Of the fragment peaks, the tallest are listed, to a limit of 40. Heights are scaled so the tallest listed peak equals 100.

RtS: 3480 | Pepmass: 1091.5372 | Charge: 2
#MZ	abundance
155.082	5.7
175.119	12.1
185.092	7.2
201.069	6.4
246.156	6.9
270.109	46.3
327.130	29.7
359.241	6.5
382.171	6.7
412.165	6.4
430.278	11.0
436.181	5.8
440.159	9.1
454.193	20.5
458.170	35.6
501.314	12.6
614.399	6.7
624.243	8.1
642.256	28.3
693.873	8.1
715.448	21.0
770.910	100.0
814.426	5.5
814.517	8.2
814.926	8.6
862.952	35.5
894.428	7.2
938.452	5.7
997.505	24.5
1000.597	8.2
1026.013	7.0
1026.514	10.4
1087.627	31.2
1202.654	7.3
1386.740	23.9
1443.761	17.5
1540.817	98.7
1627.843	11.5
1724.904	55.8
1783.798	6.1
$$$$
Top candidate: MGPGDPSPGPSDSWVTLAALAR (confident, 99%)
Monoisotopic mass: 2181.0525 Da; Share of listed intensity explained: 94%; Bonds covered: 18 of 21; Measured neutral mass: 2181.060 Da; Residues whose order the peaks leave open: P3-D5, P10-S11
Peak labels: 155.082 = int GP | 175.119 = y1 | 185.092 = int PS | 246.156 = y2 | 270.109 = int PGD | 327.130 = int GPGD | 359.241 = y3 | 430.278 = y4 | 440.159 = b5-H2O | 454.193 = int PGDPS | 458.170 = b5 | 501.314 = y5 | 614.399 = y6 | 624.243 = b7-H2O | 642.256 = b7 | 693.873 = y13(2+) | 715.448 = y7 | 770.910 = y15(2+) | 814.426 = y16(2+) | 814.517 = y8 | 814.926 = y16(2+)+i | 862.952 = y17(2+) | 997.505 = y20(2+) | 1000.597 = y9 | 1026.013 = y21(2+) | 1026.514 = y21(2+)+i | 1087.627 = y10 | 1202.654 = y11 | 1386.740 = y13 | 1443.761 = y14 | 1540.817 = y15 | 1627.843 = y16 | 1724.904 = y17

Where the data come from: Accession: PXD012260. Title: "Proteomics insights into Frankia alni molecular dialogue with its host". The biological material was derived from Frankia alni ACN14a. Recorded for this sample: strain: ACN14a. Protein cleavage by trypsin. Acquired on Q Exactive.